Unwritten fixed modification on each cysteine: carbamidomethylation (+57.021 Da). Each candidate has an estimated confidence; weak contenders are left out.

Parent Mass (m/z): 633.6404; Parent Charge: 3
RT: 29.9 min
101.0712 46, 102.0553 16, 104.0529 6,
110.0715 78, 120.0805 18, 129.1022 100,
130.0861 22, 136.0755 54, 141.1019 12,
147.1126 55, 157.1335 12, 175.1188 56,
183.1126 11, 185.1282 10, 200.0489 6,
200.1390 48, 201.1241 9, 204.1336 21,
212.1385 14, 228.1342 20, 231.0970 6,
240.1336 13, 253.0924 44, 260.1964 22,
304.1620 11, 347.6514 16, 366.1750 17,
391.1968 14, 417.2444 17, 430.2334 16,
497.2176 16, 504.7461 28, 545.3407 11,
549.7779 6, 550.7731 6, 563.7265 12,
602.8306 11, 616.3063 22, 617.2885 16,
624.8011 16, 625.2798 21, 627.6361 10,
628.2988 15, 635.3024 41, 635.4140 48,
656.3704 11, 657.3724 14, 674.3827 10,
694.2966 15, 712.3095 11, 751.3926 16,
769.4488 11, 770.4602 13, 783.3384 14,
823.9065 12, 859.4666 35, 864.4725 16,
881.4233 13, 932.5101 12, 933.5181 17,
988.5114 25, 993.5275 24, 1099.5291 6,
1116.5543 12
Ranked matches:
1) HDLMQSAQEGQEKIER, 99%
Calculated mass: 1897.8952 Da
Precursor error: +2.2 ppm
Cleavages seen: 14 of 15
Protein: Coiled-coil domain-containing protein 42 (CCDC42, Q96M95)
Observed mass: 1897.899 Da
Explained peaks:
110.0715,H immonium
175.1188,y1
101.0712,Q immonium
253.0924,b2
859.4666,y7
988.5114,y8
625.2798,b5
417.2444,y3
366.1750,b3
102.0553,E immonium
430.2334,y7++
497.2176,b4
347.6514,b6-H2O++
694.2966,b6-H2O
783.3384,b7
881.4233,y15++
823.9065,y14++
1116.5543,y9
545.3407,y4
656.3704,y5-H2O
304.1620,y2
712.3095,b6
627.6361,precursor-H2O+++
674.3827,y5
104.0529,M immonium
1099.5291,y9-NH3
549.7779,y9-H2O++

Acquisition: The analysed material came from Homo sapiens. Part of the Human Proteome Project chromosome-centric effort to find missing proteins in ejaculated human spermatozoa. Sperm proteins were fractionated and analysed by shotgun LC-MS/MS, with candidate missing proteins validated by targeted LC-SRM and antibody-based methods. Experimental condition: material: ejaculated spermatozoa. Cleavage enzyme: trypsin. Ions fragmented via HCD.